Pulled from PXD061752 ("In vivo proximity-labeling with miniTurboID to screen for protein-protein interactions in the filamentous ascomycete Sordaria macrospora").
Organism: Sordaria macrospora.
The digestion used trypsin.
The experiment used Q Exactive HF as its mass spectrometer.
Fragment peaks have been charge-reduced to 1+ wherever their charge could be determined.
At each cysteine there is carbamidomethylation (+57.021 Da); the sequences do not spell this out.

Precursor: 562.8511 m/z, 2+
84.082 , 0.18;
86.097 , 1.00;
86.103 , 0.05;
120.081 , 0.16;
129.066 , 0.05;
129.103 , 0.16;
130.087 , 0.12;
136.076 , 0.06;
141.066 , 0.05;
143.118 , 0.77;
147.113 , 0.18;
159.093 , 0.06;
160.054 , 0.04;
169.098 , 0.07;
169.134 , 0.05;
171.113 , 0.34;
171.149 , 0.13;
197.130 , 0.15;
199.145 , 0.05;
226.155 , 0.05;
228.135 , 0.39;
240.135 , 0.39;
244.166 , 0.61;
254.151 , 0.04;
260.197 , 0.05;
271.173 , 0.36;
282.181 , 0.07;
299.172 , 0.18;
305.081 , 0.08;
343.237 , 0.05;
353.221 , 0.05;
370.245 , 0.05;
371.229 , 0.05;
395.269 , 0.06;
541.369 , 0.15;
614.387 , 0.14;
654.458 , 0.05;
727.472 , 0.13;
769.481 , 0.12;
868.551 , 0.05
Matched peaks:
ion	m/z
y1	147.113
y2	244.166
y3	343.237
y6	614.387
y7	727.472
b2	171.113
b3	228.135
b4	299.172
y1-18	129.103
y1-17	130.087
y2-18	226.155
a2	143.118
internal-GA	129.066
internal-VP-28	169.134
internal-VP	197.130
internal-VLTG	371.229
imm. K-17	84.082
imm. L/I	86.097
Proposed peptide: GLGAVLTGIVPK
Estimated confidence: 90%
PTMs: none
Elemental formula: C52H93N13O14
Monoisotopic mass: 1123.6965 Da
Precursor mass error: -7.9 ppm
Share of listed intensity explained: 68%
Cleavages seen: 8 of 11
Protein's organism: Sordaria macrospora
Measured neutral mass: 1123.688 Da
Order not shown by the fragments: G1-L2, T7-I9